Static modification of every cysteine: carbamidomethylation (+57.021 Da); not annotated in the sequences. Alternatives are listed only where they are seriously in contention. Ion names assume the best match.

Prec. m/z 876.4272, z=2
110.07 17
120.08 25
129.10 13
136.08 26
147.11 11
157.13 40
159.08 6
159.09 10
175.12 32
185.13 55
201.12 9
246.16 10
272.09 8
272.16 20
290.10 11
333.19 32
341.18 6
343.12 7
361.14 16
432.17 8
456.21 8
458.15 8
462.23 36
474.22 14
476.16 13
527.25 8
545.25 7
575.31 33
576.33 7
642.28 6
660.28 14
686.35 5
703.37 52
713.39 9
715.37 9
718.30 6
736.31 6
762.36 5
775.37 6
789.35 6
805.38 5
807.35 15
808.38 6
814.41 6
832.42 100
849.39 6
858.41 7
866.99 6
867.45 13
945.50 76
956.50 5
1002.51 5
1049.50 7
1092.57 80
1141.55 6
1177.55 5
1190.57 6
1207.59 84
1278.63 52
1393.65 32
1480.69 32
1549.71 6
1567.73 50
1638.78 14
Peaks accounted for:
175.12 → y1 +R
246.16 → y2 +A
333.19 → y3 +S
462.23 → y4 +E
575.31 → y5 +L
703.37 → y6 +Q
832.42 → y7 +E
945.50 → y8 +L
1092.57 → y9 +F
1207.59 → y10 +D
1278.63 → y11 +A
1393.65 → y12 +D
1480.69 → y13 +S
1567.73 → y14 +S
1638.78 → y15 +A
185.13 → b2 +IA
272.16 → b3 +S
474.22 → b5 +SD
545.25 → b6 +A
660.28 → b7 +D
807.35 → b8 +F
1177.55 → b11 +LEQ
686.35 → y6-NH3
814.41 → y7-H2O
1190.57 → y10-NH3
1549.71 → y14-H2O
341.18 → b4-H2O
456.21 → b5-H2O
642.28 → b7-H2O
157.13 → a2
159.08 → int AS
272.09 → int SSD-H2O
290.10 → int SSD
361.14 → int ASSD
120.08 → imm(F)
Ranked matches:
  IASSDADFLEQLESAR - 99%
Modifications: none
Monoisotopic mass: 1750.8374 Da
Precursor mass error: +1.4 ppm
Explained intensity: 80%
Backbone bonds with an ion: 15 of 15
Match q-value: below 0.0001
Stretches of unproven order: none

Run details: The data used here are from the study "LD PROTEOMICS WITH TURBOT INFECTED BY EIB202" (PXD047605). The sample was obtained from Scophthalmus maximus. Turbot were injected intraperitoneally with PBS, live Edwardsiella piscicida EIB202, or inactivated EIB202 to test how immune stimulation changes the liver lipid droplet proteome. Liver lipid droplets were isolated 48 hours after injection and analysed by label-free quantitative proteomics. Sample details: material: liver lipid droplets; time: 48 hours post-injection; treatment: PBS injection (control). Protease: trypsin. Instrument used: Q Exactive HF. Fragmentation used: HCD.